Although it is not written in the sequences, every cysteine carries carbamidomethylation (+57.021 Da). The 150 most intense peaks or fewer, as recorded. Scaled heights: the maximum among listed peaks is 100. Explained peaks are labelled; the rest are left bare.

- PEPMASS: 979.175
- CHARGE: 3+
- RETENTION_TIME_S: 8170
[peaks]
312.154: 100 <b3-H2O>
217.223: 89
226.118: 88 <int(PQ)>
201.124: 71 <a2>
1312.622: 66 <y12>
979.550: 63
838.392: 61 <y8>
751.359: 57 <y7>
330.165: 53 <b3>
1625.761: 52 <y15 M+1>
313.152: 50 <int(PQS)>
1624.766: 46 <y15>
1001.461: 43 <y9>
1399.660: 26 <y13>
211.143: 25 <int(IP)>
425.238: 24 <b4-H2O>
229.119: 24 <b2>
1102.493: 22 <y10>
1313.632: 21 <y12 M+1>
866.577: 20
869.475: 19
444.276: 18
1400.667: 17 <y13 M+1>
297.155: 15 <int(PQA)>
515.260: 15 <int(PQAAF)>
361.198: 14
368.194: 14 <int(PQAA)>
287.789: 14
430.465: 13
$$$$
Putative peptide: DLTIPQAAFLAGLPQSPITYSPYTADGK
Probability correct: 90%
Other candidates: none found
Elemental formula: C135H207N31O42
Theoretical neutral mass: 2934.5015 Da
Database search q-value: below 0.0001
Protein match: Membrane carboxypeptidase, penicillin-binding protein 1b (pbp1b, Q8DS45)
Order not shown by the fragments: D1-L2, I4-L13, P14-Q15, P17-I18, P22-K28

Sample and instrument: Organism(s): Streptococcus mutans serotype C. Sample details: material: cytoplasmic membrane; medium: Terleckyj defined medium; genotype: sfp deletion. Digestion: trypsin. Analysis was carried out on Q Exactive HF.